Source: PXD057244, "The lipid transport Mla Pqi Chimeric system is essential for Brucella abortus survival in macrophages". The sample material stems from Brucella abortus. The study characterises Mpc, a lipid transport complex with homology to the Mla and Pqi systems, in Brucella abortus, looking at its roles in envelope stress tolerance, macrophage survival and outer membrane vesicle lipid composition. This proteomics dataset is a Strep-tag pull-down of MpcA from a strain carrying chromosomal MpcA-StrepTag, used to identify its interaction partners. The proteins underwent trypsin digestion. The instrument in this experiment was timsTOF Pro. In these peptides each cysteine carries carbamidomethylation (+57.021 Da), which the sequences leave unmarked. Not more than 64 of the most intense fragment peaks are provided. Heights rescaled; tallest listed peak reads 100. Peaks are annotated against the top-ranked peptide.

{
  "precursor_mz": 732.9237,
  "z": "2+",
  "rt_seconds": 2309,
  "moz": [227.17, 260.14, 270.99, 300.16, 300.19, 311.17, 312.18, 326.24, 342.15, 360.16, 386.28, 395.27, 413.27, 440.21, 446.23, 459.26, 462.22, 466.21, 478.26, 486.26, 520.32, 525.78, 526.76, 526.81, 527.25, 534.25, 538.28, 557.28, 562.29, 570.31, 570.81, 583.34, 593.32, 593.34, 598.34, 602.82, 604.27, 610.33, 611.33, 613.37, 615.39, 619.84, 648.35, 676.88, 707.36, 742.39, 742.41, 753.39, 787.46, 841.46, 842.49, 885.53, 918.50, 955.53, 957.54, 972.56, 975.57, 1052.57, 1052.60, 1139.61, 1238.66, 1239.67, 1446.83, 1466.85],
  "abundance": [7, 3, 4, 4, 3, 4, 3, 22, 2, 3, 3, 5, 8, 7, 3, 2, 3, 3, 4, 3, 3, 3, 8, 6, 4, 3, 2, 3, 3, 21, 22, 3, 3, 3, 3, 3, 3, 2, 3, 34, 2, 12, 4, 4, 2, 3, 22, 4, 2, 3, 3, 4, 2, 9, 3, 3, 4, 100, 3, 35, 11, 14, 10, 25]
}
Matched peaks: 613.37 (y(5)), 742.41 (y(6) +E), 841.46 (y(7) +V), 955.53 (y(8) +N), 478.26 (y(8)(2+)), 1052.57 (y(9) +P), 1139.61 (y(10) +S), 570.31 (y(10)(2+)), 1238.66 (y(11) +V), 619.84 (y(11)(2+)), 227.17 (b(2) +LL), 326.24 (b(3) +V), 413.27 (b(4) +S), 611.33 (y(11)-NH3(2+)), 395.27 (b(4)-H2O), 300.19 (internal LVS), 311.17 (internal PNV), 570.81 (y(10)(2+) iso1), 1239.67 (y(11) iso1)
Top hit: LLVSPNVEPEVIR - 99%
Mods: none; Formula: C66H113N17O20; Theoretical neutral mass: 1463.8348 Da; Precursor mass error: -1.3 ppm; Share of listed intensity explained: 66%; Cleavages seen: 7 of 12; Source protein: 2-dehydro-3-deoxyphosphogalactonate aldolase, hypothetical (BruAb2_0295, Q579F5); Position in protein: 88-100; Taxon: Brucella abortus; Residues whose order the peaks leave open: P9-R13